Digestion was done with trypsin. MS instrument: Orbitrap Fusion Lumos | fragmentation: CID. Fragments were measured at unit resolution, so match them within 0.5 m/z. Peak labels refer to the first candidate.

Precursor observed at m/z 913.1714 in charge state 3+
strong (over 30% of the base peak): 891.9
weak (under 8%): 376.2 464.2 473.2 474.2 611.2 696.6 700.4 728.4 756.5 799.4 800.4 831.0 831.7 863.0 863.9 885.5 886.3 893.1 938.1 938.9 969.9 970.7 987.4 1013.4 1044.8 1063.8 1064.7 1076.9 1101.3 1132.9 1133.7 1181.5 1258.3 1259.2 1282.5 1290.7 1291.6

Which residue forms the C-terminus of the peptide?
Lysine, K.

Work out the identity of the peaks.
473.2 [y2], 799.4 [y5], 1013.4 [y7], 1282.5 [y10], 728.4 [b9 2+], 863.0 [b12 2+], 969.9 [b14 2+], 1132.9 [b17 2+], 474.2 [y2 iso1], 800.4 [y5 iso1]

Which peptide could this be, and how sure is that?
- (tmt)-FSM(ox)PGFK(tmt)GEGPDVDVNLPK(tmt) [secure, 99%]

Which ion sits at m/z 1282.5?
Ion y10 is the peak at m/z 1282.5: the last 10 residues (GPDVDVNLPK), charge 1+.

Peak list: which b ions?
b9, b12, b14 and b17.